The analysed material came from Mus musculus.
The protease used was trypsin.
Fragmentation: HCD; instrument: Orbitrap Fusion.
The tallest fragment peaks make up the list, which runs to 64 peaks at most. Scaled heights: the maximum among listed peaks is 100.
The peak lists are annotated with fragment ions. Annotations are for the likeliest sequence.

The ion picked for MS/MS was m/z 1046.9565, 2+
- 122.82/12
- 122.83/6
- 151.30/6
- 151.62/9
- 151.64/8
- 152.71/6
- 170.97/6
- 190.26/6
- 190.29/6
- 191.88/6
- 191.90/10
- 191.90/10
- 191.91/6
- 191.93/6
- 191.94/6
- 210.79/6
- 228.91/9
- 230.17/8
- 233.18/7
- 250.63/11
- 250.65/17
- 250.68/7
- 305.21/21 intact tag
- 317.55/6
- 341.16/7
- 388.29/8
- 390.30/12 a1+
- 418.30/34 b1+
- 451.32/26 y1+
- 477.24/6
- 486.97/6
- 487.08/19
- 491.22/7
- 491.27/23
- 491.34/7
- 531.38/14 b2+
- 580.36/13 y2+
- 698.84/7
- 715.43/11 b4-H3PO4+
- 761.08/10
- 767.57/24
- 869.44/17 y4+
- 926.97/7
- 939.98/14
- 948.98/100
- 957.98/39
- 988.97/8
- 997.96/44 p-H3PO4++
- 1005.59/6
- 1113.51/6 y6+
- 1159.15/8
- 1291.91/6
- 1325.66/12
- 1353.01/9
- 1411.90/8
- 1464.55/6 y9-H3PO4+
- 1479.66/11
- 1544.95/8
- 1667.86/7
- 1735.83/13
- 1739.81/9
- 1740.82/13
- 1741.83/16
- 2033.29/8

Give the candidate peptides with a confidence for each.
1. (tmtpro)-ILS(ph)DS(ph)EDC(cam)EEK(tmtpro) 0.99

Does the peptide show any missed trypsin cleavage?
It has none.

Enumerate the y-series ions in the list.
y1, y2, y4 and y6.